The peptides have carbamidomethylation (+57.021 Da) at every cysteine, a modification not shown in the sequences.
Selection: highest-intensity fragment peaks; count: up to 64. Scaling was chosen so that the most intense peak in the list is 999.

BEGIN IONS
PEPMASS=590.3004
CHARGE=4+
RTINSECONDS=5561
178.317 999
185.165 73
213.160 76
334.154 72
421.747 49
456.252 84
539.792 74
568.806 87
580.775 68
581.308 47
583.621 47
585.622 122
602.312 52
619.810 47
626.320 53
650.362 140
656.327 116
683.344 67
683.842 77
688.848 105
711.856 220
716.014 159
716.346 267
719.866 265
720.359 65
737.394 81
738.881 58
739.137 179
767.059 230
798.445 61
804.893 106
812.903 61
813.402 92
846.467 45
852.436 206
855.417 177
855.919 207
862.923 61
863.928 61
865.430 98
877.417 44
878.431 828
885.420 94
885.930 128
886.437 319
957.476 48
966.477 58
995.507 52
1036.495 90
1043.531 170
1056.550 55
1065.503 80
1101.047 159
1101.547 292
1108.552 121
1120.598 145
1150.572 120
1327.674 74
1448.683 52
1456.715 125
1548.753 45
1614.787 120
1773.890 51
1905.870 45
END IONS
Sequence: VIDPAHTWGNDQPVRVPWDR
Confidence in the match: 99%
Chemical formula: C106H156N32O30
Explained intensity: 40%
Bonds covered: 11 of 19
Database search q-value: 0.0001
Residues the ladder does not order: V1-I2, D3-H6, Q12-P13, V14-R15, V16-W18
Fragment matches: a2 (185.165), b2 (213.160), z7^2 (456.252), z9^2 (568.806), z10^2 (626.320), c6 (650.362), z5 (656.327), z11^2 (683.344), z11^2+i (683.842), z12^2 (711.856), y18^3 (716.014), b13^2 (716.346), y12^2 (719.866), z13^2 (804.893), y13^2 (812.903), y13^2+i (813.402), c15^2 (852.436), z14^2 (855.417), z14^2+i (855.919), c18^2 (1043.531), z18^2 (1065.503), c19^2 (1101.047), c19^2+i (1101.547), c10 (1108.552), c13 (1448.683)

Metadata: Recorded for this sample: organism: Homo sapiens; method: Orbitrap Fusion Lumos, trypsin digest, EThcD. Digestion: trypsin. Fragmented by EThcD.